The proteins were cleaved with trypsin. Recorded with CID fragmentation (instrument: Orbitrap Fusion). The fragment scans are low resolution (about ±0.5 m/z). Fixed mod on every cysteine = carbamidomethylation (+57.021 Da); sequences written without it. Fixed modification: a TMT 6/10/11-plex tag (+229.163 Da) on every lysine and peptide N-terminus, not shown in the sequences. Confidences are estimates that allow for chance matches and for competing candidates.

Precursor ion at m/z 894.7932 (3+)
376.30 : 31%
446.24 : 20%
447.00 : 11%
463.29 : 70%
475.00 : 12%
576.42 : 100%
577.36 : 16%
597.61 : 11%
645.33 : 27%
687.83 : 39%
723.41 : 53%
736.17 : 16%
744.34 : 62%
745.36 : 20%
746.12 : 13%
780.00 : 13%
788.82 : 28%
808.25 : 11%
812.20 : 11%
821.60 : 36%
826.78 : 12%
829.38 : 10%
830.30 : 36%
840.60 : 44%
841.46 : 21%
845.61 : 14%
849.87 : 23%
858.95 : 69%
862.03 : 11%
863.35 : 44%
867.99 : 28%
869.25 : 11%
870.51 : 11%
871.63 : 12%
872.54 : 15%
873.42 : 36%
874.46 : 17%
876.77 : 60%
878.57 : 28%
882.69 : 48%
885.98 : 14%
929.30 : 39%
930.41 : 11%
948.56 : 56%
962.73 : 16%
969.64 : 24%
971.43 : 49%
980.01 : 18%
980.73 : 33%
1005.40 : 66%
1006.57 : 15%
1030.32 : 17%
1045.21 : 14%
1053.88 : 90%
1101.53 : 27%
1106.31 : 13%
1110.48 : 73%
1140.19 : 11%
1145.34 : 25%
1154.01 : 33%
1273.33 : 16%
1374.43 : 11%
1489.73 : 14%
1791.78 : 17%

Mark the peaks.
y3: 576.42
b19^2: 1053.88
b20^2: 1110.48
y2: 463.29
b15-H2O^2: 858.95
y8: 1005.40
b5: 744.34
y7: 948.56
y4: 723.41
b18-H2O^2: 971.43
b11^2: 687.83
b14-H2O^2: 830.30
b18^2: 980.73
b21^2: 1154.01
y1: 376.30
b15^2: 867.99
b13^2: 788.82
b4: 645.33
b20-H2O^2: 1101.53
y2-NH3 or y6^2: 446.24
b16: 1791.78
y3 iso1: 577.36
y8 iso1: 1006.57
b19-H2O^2: 1045.21
b12: 1489.73
b13-H2O^2: 780.00
y14^2: 826.78
y7^2: 475.00
y10^2: 597.61

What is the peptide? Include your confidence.
QGTEVGQTDQTDSTGGPAFLSK (near certain)